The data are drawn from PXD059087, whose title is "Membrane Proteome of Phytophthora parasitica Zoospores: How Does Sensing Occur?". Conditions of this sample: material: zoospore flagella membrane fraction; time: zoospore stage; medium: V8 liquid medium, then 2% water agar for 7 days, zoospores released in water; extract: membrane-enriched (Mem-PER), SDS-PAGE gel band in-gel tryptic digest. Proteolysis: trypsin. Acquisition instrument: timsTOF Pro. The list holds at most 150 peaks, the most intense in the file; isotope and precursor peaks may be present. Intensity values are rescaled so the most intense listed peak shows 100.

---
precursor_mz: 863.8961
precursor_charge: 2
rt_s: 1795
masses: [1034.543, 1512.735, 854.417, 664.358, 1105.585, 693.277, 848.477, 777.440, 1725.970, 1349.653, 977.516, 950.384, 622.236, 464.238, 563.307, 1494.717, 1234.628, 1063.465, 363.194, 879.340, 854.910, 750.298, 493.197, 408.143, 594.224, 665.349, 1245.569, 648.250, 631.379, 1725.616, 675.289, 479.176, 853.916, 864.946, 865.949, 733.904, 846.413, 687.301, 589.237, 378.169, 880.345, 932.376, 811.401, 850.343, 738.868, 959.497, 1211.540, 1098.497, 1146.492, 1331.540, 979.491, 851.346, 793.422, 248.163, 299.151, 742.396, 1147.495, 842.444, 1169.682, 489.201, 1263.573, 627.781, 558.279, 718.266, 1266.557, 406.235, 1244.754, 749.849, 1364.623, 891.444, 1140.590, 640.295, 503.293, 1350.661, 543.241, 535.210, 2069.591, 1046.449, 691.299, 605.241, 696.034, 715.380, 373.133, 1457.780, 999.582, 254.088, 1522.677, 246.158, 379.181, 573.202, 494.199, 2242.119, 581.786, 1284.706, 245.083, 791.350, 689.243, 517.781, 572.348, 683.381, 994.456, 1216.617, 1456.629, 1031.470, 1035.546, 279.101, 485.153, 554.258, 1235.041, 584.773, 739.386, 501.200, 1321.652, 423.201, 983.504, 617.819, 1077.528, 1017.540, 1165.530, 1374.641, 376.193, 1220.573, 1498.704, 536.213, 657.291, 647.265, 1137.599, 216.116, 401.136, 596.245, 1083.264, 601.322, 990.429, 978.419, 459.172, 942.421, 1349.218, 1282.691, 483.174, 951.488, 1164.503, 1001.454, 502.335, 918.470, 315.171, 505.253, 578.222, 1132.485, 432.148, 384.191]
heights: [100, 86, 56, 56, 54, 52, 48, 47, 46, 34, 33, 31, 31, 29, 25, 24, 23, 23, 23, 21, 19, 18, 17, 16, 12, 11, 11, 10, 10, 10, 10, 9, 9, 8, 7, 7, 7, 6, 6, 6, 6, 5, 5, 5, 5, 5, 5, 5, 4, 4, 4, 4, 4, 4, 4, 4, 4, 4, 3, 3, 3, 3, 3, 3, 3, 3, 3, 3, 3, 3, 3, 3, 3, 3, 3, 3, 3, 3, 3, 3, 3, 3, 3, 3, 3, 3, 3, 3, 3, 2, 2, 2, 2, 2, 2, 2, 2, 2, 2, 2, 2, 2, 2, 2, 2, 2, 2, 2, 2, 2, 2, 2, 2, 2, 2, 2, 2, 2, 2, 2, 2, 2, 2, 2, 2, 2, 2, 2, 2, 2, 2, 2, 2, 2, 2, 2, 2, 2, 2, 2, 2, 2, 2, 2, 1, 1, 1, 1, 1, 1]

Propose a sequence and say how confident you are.
1. DVYDEAGEALTVTDTK: 0.90

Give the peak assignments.
- 248.16: y2
- 279.10: YD internal
- 363.19: y3
- 378.17: b3
- 408.14: YDE internal
- 464.24: y4
- 493.20: b4
- 494.20: b4 M+1
- 517.78: y10++
- 563.31: y5
- 617.82: y12++
- 622.24: b5
- 664.36: y6
- 693.28: b6
- 750.30: b7
- 777.44: y7
- 848.48: y8
- 851.35: a8
- 879.34: b8
- 880.35: b8 M+1
- 932.38: b9-H2O
- 950.38: b9
- 959.50: y9-H2O
- 977.52: y9
- 1034.54: y10
- 1035.55: y10 M+1
- 1063.47: b10
- 1105.59: y11
- 1146.49: b11-H2O
- 1147.50: b11-H2O M+1
- 1164.50: b11
- 1216.62: y12-H2O
- 1234.63: y12
- 1245.57: b12-H2O
- 1263.57: b12
- 1349.65: y13
- 1350.66: y13 M+1
- 1364.62: b13
- 1494.72: y14-H2O
- 1512.74: y14

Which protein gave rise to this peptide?
Desumoylating isopeptidase 1 (AM587_10017584, A0A0W8D708), residues 199 to 214; the same sequence is also encoded elsewhere (other genes: 2).